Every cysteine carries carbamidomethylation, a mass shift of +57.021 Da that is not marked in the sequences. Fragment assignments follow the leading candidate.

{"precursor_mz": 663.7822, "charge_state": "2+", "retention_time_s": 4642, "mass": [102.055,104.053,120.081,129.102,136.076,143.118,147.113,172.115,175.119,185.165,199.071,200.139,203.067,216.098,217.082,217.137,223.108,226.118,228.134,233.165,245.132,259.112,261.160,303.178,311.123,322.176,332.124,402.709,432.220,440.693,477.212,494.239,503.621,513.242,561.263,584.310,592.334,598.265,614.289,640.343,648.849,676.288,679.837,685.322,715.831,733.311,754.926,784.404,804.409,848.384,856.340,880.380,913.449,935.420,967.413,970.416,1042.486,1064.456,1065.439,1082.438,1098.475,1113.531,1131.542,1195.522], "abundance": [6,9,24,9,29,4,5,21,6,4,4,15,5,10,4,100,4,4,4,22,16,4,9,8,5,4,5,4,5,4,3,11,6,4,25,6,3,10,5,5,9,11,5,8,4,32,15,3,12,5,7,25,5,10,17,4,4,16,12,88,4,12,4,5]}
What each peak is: 102.055 -> immonium E | 104.053 -> immonium M | 120.081 -> immonium F | 175.119 -> y1 | 203.067 -> int(DS) | 217.137 -> a2 | 245.132 -> b2 | 303.178 -> y2 | 432.220 -> y3 | 440.693 -> y7(2+) | 561.263 -> y4 | 598.265 -> y10(2+) | 676.288 -> y5 | 733.311 -> y6 | 880.380 -> y7 | 967.413 -> y8 | 1082.438 -> y9 | 1195.522 -> y10
Candidates:
* MIDSFGN(+0.98)EEQR (0.90)
Modifications: deamidation on N7
Chemical formula: C54H83N15O22S
Calculated mass: 1325.5558 Da
Precursor mass error: -4.5 ppm
Cleavages seen: 10 of 10
Protein match: Isobutyryl-CoA dehydrogenase, mitochondrial (ACAD8, Q9UKU7)
Observed mass: 1325.550 Da
Residues the ladder does not order: none

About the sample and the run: Origin (species): Homo sapiens. Fragmentation | HCD.